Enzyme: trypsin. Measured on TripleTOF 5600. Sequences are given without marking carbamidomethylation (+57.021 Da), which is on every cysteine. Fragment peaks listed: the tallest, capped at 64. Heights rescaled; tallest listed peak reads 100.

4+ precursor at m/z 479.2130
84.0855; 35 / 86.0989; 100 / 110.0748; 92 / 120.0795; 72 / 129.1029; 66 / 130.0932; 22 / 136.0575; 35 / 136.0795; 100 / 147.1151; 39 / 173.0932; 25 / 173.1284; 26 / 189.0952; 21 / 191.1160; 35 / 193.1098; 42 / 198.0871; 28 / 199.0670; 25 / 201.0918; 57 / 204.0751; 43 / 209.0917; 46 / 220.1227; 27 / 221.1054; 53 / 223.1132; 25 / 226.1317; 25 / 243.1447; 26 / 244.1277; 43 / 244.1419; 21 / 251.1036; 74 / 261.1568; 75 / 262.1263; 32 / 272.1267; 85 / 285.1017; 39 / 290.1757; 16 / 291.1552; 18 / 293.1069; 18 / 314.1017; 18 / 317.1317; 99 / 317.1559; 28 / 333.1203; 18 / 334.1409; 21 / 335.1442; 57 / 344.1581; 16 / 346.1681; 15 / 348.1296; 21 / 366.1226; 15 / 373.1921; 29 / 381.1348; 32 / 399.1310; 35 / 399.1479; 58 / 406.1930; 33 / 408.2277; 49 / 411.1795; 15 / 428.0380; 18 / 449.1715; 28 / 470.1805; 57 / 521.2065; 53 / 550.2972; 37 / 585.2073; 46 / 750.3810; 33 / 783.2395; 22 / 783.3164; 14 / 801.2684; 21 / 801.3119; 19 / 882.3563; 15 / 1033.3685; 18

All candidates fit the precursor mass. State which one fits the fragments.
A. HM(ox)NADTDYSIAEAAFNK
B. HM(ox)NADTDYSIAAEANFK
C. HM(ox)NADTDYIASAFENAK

Answer: A

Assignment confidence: 99%
Ions assigned:
ion	m/z
Imm-L/I	86.0989
Imm-F	120.0795
y(1)-H2O	129.1029
y(1)	147.1151
b(2)-CH4SO	221.1054
y(2)-H2O	243.1447
y(2)-NH3	244.1277
y(2)	261.1568
int(AEA)	272.1267
b(2)	285.1017
b(5) 2+	293.1069
int(M(ox)NA)	333.1203
b(3)-CH4SO	335.1442
b(3)-H2O	381.1348
b(3)	399.1479
y(3)	408.2277
b(4)	470.1805
b(5)-CH4SO	521.2065
y(5)	550.2972
b(5)	585.2073
y(7)	750.3810
b(7)	801.2684
b(9)-H2O	1033.3685